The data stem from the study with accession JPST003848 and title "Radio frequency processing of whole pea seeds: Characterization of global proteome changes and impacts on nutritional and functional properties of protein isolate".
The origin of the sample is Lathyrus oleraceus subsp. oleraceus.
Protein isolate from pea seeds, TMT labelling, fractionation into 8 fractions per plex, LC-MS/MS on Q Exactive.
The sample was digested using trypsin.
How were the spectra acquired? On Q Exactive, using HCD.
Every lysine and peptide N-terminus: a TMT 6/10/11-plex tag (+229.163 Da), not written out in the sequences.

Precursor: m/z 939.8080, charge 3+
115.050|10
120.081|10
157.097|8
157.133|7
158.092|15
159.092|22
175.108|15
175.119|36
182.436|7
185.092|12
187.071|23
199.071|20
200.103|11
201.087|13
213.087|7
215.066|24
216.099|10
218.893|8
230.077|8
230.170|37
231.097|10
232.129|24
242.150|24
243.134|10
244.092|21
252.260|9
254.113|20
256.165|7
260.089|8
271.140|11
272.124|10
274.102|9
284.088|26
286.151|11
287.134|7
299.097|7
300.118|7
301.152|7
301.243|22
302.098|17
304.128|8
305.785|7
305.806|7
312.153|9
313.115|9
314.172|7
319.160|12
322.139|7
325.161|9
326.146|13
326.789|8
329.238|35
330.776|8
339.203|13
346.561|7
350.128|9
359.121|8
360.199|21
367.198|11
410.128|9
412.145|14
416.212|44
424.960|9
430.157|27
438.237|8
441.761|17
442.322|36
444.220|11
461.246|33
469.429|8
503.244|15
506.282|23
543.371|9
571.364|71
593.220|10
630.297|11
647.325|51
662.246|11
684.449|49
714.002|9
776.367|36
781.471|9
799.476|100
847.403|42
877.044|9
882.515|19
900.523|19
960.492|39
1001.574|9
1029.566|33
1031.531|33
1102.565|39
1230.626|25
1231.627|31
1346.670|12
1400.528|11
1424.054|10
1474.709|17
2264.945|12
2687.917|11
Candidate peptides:
1. VLELDTESDGGEIQAALAEWTGQR [0.99]
Modifications: only the fixed ones | Monoisotopic mass: 2816.4031 Da | Mass error: -0.3 ppm | Intensity explained: 63% | Bonds covered: 19 of 23 | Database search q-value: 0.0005 | Protein's organism: Pisum sativum | Residues the ladder does not order: S8-D9, G10-E12, G22-Q23
Peaks accounted for: 115.050 = internal-GG, 158.092 = y1-NH3, 159.092 = immonium W, 175.119 = y1, 187.071 = internal-GE, 200.103 = internal-QA, 201.087 = internal-AE, 213.087 = internal-TE-H2O, 230.077 = internal-DGG, 230.170 = cleaved tag, 231.097 = internal-TE, 242.150 = internal-IQ, 243.134 = internal-LE, 244.092 = internal-GGE, 256.165 = internal-AAL, 260.089 = internal-SDG, 271.140 = internal-QAA, 286.151 = y2-NH3, 287.134 = internal-TGQ, 301.243 = a1, 314.172 = internal-LAE, 329.238 = b1, 359.121 = internal-DGGE, 360.199 = y3, 442.322 = b2, 444.220 = y4-NH3, 461.246 = y4, 543.371 = a3, 571.364 = b3, 630.297 = y5-NH3, 647.325 = y5, 684.449 = b4, 776.367 = y6, 781.471 = b5-H2O, 799.476 = b5, 847.403 = y7, 882.515 = b6-H2O, 900.523 = b6, 960.492 = y8, 1001.574 = a7, 1029.566 = b7, 1031.531 = y9, 1102.565 = y10, 1230.626 = y11, 1231.627 = b9, 1474.709 = b12